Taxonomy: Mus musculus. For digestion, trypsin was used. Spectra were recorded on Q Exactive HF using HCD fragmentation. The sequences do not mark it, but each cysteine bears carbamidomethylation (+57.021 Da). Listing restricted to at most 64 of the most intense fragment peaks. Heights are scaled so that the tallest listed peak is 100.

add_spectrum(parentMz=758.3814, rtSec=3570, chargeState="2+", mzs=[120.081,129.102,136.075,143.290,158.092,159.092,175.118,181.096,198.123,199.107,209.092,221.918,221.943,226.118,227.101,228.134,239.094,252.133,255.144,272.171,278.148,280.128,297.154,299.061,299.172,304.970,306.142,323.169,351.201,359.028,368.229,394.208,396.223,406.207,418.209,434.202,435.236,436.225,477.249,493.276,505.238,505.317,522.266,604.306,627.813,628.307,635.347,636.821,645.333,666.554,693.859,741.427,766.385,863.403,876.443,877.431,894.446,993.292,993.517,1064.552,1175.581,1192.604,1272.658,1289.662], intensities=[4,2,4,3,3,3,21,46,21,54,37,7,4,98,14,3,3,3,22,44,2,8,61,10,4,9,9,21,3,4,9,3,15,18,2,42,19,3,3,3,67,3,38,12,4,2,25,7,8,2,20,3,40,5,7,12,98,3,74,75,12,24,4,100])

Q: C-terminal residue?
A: The residue is arginine (R).

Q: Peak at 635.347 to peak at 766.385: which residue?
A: Subtraction gives 131.038, which matches the residue mass of methionine (M) (131.040).

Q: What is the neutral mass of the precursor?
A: In daltons, 1514.748, from (m/z − 1.00728) × 2.

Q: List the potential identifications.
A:
  EPPQAVQMLSYPR - 0.99

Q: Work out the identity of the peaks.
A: {"136.075": "Y immonium", "158.092": "y1-NH3+", "175.118": "y1+", "198.123": "internal-PQ-CO", "199.107": "a2+", "209.092": "b2-H2O+", "226.118": "internal-PQ", "227.101": "b2+", "228.134": "internal-VQ", "255.144": "y2-NH3+", "272.171": "y2+", "297.154": "internal-PQA", "299.172": "internal-QAV", "306.142": "b3-H2O+", "323.169": "internal-PPQ", "394.208": "internal-PPQA", "396.223": "internal-PQAV", "418.209": "y3-NH3+", "434.202": "b4-H2O+", "435.236": "y3+", "493.276": "internal-PPQAV", "505.238": "b5-H2O+", "522.266": "y4+", "604.306": "b6-H2O+", "635.347": "y5+", "636.821": "y11-NH3++", "645.333": "y11++", "693.859": "y12++", "766.385": "y6+", "863.403": "b8-H2O+", "876.443": "y7-H2O+", "877.431": "y7-NH3+", "894.446": "y7+", "993.517": "y8+", "1064.552": "y9+", "1175.581": "y10-NH3+", "1192.604": "y10+", "1289.662": "y11+"}

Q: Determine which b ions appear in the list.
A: b2.